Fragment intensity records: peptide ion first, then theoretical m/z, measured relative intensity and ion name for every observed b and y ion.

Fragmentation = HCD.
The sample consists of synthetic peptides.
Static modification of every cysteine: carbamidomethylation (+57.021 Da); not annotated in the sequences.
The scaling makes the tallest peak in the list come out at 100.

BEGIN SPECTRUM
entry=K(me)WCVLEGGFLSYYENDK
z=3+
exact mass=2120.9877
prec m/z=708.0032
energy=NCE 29
m/z, Intensity, annotation
147.113, 4, y1
262.140, 2, y2
351.194, 1, b5^2
376.183, 16, y3
415.715, 3, b6^2
416.180, 6, y6^2
444.226, 8, b7^2
472.737, 10, b8^2
489.228, 2, b3
505.225, 16, y4
546.271, 2, b9^2
588.296, 16, b4
646.329, 6, b11^2
668.289, 46, y5
701.380, 17, b5
830.423, 19, b6
831.352, 39, y6
887.444, 5, b7
918.384, 100, y7
944.466, 59, b8
1031.468, 29, y8
1091.534, 63, b9
1178.536, 3, y9
1204.618, 4, b10
1291.650, 2, b11
1292.579, 5, y11
END SPECTRUM

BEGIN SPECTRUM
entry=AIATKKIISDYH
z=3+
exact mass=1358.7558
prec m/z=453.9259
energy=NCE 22
m/z, Intensity, annotation
156.077, 9, y1
185.128, 23, b2
256.166, 3, b3
317.645, 3, y5^2
319.140, 15, y2
363.747, 3, b7^2
374.187, 2, y6^2
420.289, 2, b8^2
434.167, 1, y3
438.235, 1, y7^2
502.282, 3, y8^2
521.199, 10, y4
521.319, 11, b10^2
552.806, 10, y9^2
588.325, 100, y10^2
613.403, 2, b6
634.283, 5, y5
644.867, 3, y11^2
747.367, 2, y6
875.462, 1, y7
END SPECTRUM

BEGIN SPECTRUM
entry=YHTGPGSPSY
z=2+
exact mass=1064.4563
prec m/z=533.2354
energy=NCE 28
m/z, Intensity, annotation
182.081, 42, y1
269.113, 13, y2
301.130, 19, b2
350.656, 4, b7^2
366.166, 100, y3
399.182, 10, b8^2
402.177, 8, b3
442.698, 10, b9^2
453.198, 5, y4
459.199, 6, b4
510.219, 2, y5
607.272, 4, y6
613.273, 8, b6
664.294, 10, y7
700.305, 82, b7
765.341, 2, y8
797.358, 2, b8
884.390, 27, b9
902.400, 1, y9
END SPECTRUM

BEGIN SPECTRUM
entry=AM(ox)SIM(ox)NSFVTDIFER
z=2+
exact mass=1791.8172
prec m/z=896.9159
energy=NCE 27
m/z, Intensity, annotation
175.119, 19, y1
219.080, 41, b2
304.162, 21, y2
306.112, 37, b3
419.196, 19, b4
451.230, 60, y3
564.314, 34, y4
566.231, 17, b5
679.341, 34, y5
680.274, 7, b6
687.822, 14, y11^2
744.364, 6, y12^2
767.306, 10, b7
780.389, 99, y6
787.880, 12, y13^2
861.397, 5, y14^2
879.457, 76, y7
914.375, 7, b8
1013.443, 9, b9
1026.526, 77, y8
1113.557, 56, y9
1227.600, 78, y10
1229.518, 5, b11
1342.602, 5, b12
1374.636, 100, y11
1487.720, 12, y12
1574.752, 47, y13
1618.713, 2, b14
END SPECTRUM

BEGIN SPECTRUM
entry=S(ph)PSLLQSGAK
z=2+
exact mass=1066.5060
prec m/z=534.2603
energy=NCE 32
m/z, Intensity, annotation
147.113, 41, y1
218.150, 10, y2
265.058, 16, b2
275.171, 11, y3
352.090, 4, b3
362.203, 33, y4
402.235, 5, y8^2
450.761, 27, y9^2
490.262, 45, y5
603.346, 100, y6
716.430, 85, y7
803.462, 36, y8
END SPECTRUM